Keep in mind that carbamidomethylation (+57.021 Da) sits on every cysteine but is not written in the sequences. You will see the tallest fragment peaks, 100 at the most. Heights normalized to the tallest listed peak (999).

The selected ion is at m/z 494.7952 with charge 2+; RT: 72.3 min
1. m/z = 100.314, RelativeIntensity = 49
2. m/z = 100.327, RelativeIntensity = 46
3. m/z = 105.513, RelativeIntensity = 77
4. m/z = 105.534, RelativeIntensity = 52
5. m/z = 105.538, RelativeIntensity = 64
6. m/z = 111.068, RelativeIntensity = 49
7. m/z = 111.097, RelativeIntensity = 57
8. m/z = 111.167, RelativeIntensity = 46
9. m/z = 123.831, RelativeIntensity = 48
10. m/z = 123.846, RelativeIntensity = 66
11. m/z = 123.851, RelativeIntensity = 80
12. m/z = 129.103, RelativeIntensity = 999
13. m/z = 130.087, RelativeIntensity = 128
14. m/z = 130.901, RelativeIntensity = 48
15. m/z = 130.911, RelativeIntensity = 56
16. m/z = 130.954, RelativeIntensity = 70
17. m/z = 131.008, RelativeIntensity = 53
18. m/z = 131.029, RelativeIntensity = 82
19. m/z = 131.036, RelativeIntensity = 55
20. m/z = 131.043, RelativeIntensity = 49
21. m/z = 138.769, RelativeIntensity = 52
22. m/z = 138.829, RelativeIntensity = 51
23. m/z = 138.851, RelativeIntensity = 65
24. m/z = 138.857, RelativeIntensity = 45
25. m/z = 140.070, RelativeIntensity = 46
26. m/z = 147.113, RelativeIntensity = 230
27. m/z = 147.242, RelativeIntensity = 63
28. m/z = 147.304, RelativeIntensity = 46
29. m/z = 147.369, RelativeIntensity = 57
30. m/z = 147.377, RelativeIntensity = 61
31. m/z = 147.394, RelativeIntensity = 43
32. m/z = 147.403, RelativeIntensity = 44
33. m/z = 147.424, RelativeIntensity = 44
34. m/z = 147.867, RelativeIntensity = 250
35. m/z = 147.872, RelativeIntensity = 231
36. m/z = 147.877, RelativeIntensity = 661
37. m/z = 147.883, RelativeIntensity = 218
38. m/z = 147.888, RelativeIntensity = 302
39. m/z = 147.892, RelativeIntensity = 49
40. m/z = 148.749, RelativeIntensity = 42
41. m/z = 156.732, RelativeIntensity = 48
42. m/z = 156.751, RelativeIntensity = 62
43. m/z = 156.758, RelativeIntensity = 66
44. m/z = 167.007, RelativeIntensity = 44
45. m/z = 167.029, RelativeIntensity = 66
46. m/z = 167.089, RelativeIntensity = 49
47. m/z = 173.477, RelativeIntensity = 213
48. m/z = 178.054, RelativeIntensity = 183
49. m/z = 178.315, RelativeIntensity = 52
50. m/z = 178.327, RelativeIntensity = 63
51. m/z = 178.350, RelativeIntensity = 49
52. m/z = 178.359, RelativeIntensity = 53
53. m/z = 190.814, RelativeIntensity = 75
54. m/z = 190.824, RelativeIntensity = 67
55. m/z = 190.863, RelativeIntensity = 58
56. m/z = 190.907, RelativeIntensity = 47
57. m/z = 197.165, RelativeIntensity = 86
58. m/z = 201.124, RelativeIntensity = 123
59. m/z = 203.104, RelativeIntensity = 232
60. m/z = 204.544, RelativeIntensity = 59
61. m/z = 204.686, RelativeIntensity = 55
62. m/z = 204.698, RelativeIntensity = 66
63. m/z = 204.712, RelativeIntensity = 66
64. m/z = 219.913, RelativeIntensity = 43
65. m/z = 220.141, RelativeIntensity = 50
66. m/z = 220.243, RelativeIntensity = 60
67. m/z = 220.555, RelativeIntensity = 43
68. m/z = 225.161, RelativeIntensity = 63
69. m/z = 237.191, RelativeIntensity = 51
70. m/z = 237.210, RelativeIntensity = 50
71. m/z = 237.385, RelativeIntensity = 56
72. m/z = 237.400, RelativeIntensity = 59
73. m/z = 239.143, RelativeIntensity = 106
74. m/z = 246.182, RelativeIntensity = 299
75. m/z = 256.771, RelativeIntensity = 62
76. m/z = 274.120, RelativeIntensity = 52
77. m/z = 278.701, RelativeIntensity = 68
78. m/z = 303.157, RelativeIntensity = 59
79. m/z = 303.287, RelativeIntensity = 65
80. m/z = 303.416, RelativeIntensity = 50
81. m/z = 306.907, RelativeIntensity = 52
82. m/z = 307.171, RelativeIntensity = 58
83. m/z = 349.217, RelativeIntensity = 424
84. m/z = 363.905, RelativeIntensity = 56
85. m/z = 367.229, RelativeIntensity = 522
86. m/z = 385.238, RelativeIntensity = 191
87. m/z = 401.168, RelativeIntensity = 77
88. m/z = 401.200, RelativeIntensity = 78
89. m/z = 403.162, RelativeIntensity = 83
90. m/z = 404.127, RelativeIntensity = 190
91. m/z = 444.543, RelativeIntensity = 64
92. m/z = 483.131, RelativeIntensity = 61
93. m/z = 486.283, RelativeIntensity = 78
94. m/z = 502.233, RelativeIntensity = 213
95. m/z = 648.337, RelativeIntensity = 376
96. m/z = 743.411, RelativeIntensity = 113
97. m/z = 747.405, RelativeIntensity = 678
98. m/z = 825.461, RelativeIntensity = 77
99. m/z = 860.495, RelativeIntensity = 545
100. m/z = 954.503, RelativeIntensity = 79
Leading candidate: KLVSWEVK
Conf.: high
PTMs: none
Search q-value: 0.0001
Protein: Menaquinone reductase, integral membrane subunit (qrcD, Q72E86)
Residues: 257-264
Organism: Nitratidesulfovibrio vulgaris
Stretches of unproven order: S4-E6
Ion assignments: y1-H2O 129.103 | y1-NH3 130.087 | y1 147.113 | b2-NH3 225.161 | y2 246.182 | internal SWE 403.162 | parent-NH3^2+ 486.283 | internal VSWE 502.233 | y5 648.337 | b6 743.411 | y6 747.405 | b7-NH3 825.461 | y7 860.495

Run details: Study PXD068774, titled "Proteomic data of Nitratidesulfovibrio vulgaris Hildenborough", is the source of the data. Taxonomy: Nitratidesulfovibrio vulgaris str. Hildenborough. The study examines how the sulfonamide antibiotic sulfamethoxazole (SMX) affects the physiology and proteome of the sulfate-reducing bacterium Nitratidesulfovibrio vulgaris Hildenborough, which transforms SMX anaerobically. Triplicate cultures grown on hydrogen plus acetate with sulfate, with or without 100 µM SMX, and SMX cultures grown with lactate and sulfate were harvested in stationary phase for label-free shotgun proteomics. Sample conditions: strain: Hildenborough DSM 644; material: whole cell pellet; treatment: no sulfamethoxazole; dose: 0 µM; medium: hydrogen, acetate, sulfate; time: day 31, late stationary phase; extract: tryptic digest of crude extract. Digestion protease: trypsin. Instrument used: Orbitrap Fusion. Fragmentation used: HCD.